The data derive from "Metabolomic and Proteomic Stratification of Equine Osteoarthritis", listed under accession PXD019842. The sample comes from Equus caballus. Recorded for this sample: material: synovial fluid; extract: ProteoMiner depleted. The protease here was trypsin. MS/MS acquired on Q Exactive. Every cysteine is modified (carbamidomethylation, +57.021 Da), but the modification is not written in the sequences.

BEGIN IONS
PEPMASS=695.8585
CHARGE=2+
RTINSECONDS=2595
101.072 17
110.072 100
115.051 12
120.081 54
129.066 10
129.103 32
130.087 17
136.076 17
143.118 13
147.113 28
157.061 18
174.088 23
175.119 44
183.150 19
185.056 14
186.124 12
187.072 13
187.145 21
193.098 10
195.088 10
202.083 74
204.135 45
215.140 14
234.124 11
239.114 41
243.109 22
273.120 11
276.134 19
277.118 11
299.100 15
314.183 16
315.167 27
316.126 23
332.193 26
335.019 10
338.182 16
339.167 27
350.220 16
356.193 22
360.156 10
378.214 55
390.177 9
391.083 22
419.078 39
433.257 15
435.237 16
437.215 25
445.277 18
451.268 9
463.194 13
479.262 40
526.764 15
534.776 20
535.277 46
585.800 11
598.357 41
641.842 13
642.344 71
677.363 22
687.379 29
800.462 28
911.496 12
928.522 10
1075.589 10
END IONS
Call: NSNFQLNQLQGK
Est. probability: 99%
Calculated monoisotopic mass: 1389.7001 Da
Error: +1.7 ppm
Matched intensity: 38%
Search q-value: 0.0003
Observed mass: 1389.702 Da
Assigned peaks:
147.113	y1
204.135	y2
332.193	y3
445.277	y4
687.379	y6
800.462	y7
928.522	y8
1075.589	y9
202.083	b2
316.126	b3
463.194	b4
129.103	y1-H2O
130.087	y1-NH3
186.124	y2-H2O
314.183	y3-H2O
315.167	y3-NH3
911.496	y8-NH3
185.056	b2-NH3
299.100	b3-NH3
174.088	a2
356.193	int(QLN)
390.177	int(NFQ)
101.072	imm(Q)
120.081	imm(F)